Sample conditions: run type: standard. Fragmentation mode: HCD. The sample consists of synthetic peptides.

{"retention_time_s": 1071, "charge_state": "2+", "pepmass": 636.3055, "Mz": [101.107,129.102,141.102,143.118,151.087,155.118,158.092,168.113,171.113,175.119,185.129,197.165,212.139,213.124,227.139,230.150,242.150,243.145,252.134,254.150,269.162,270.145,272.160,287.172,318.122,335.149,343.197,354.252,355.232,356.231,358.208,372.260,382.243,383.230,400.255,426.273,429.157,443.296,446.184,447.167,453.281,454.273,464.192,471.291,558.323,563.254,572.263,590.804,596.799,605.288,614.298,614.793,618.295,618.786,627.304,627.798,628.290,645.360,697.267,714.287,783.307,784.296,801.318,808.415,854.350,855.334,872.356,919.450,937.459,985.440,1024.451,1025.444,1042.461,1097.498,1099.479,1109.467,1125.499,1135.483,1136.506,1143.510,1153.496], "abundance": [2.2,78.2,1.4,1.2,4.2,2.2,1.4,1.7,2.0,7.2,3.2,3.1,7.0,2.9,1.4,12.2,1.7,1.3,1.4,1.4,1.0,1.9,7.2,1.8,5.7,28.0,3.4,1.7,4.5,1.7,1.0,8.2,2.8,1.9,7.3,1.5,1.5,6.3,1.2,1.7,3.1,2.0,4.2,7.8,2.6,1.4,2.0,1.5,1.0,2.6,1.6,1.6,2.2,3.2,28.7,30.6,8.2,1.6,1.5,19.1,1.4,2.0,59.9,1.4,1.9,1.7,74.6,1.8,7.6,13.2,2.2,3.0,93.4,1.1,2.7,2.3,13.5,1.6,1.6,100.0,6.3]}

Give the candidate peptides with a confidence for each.
KTGLASSYEC(cam)R
Confidence: high, 99%

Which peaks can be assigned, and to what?
175.119 (y1+), 335.149 (y2+), 464.192 (y3+), 714.287 (y5+), 801.318 (y6+), 872.356 (y7+), 985.440 (y8+), 1042.461 (y9+), 1143.510 (y10+), 572.263 (y10++), 230.150 (b2+), 287.172 (b3+), 400.255 (b4+), 471.291 (b5+), 558.323 (b6+), 645.360 (b7+), 808.415 (b8+), 937.459 (b9+), 1097.498 (b10+), 158.092 (y1-NH3+), 318.122 (y2-NH3+), 446.184 (y3-H2O+), 447.167 (y3-NH3+), 697.267 (y5-NH3+), 783.307 (y6-H2O+), 784.296 (y6-NH3+), 854.350 (y7-H2O+), 855.334 (y7-NH3+), 1024.451 (y9-H2O+), 1025.444 (y9-NH3+), 1125.499 (y10-H2O+), 563.254 (y10-H2O++), 212.139 (b2-H2O+), 213.124 (b2-NH3+), 269.162 (b3-H2O+), 270.145 (b3-NH3+), 382.243 (b4-H2O+), 383.230 (b4-NH3+), 453.281 (b5-H2O+), 919.450 (b9-H2O+), 101.107 (a1+), 372.260 (a4+), 443.296 (a5+), 627.304 (prec-H2O++), 627.798 (prec-NH3++), 143.118 (internal GL-CO), 171.113 (internal GL), 185.129 (internal LA), 242.150 (internal GLA), 254.150 (internal TGL-H2O), 272.160 (internal TGL), 343.197 (internal TGLA)

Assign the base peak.
You are looking at y10+ at m/z 1143.510, which corresponds to the last 10 residues (TGLASSYECR), charge 1+.

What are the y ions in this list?
y1, y2, y3, y5, y6, y7, y8, y9 and y10.